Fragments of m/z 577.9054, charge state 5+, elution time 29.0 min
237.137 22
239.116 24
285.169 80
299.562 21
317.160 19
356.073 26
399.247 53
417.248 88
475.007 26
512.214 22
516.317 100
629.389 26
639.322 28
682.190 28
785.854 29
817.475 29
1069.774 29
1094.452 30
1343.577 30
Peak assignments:
  237.14 int VH
  285.17 b2
  417.25 y3
  516.32 y4
  639.32 b5
Leading candidate: RQPQEEVVHEDQGKKPQDQLVIER (60%)
Neutral mass: 2884.491 Da

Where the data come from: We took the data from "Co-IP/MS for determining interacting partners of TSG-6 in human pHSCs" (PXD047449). Species sampled: Homo sapiens. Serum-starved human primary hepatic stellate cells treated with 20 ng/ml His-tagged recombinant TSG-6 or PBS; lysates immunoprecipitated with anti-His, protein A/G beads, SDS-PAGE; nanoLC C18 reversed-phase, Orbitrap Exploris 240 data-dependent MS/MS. The proteins were cleaved with trypsin. Fragmentation was carried out by HCD.